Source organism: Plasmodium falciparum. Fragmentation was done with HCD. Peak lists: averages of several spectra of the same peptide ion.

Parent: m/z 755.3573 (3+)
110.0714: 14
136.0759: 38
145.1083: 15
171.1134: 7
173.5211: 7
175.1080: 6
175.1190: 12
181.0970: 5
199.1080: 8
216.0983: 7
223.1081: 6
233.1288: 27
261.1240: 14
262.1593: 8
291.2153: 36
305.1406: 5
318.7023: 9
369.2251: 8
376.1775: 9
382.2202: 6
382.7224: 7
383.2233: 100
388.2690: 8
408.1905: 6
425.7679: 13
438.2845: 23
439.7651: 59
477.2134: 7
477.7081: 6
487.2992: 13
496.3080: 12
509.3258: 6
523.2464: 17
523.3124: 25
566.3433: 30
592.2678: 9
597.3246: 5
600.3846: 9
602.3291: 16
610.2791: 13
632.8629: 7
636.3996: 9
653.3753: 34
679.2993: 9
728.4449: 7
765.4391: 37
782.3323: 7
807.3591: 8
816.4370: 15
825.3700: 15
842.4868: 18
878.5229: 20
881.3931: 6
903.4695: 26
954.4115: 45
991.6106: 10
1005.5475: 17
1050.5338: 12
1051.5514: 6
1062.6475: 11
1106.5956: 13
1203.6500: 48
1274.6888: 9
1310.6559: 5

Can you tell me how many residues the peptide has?
Its length is 17 residues.

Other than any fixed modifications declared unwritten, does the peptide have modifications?
Yes, an iTRAQ 4-plex tag on the N-terminus, carbamidomethylation on C1 and an iTRAQ 4-plex tag on K17.

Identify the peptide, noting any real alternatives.
[+144.1021]-C[+57.0215]AFSSQEPYFSYSGAFK[+144.1021], 99%

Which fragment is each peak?
Imm-Y (136.0759); intact tag (145.1083); internal-SGA (216.0983); y1 (291.2153); b1 (305.1406); b2 (376.1775); internal-PYF (408.1905); y2 (438.2845); y3 (509.3258); b3 (523.2464); y4 (566.3433); b4-H2O (592.2678); b4 (610.2791); y5 (653.3753); b5-H2O (679.2993); b6-H2O (807.3591); y6 (816.4370); b6 (825.3700); y7 (903.4695); b7 (954.4115); y8 (1050.5338); y8 iso1 (1051.5514); y10 (1310.6559)